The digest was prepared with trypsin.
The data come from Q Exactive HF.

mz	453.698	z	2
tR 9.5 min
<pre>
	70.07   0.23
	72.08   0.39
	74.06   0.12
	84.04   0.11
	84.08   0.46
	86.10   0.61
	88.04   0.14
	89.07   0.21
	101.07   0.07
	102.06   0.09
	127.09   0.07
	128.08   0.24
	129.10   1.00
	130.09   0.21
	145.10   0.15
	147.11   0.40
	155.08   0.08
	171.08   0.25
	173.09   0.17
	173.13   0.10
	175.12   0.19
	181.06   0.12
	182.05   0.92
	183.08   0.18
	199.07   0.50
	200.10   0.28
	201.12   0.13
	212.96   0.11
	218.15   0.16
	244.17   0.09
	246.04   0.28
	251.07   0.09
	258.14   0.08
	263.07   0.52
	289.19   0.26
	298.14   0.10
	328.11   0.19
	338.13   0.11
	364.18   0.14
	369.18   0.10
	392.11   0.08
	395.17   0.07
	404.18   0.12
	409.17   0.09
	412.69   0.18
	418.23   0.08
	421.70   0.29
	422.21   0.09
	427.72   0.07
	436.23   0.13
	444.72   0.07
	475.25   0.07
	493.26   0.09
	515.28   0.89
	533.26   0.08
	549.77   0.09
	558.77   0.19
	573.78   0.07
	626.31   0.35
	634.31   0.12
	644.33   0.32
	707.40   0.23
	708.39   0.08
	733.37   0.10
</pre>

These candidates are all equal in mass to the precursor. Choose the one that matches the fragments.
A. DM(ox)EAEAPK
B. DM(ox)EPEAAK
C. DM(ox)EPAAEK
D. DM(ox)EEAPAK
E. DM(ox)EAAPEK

Selected: B, DM(ox)EPEAAK.

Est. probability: 0.99
Peak identities: imm. P 70.07, imm. E-H2O 84.04, imm. K-NH3 84.08, a(1) 88.04, imm. E 102.06, y(1)-H2O 129.10, y(1)-NH3 130.09, y(1) 147.11, b(2)-CH4SO 199.07, y(2)-NH3 201.12, y(2) 218.15, y(5) 2+ 258.14, b(2) 263.07, y(3) 289.19, int(PEA) 298.14, b(3)-CH4SO 328.11, int(PEAA) 369.18, b(3) 392.11, y(4) 418.23, p-CH4SO 2+ 421.70, y(5) 515.28, y(6)-H2O 626.31, y(6) 644.33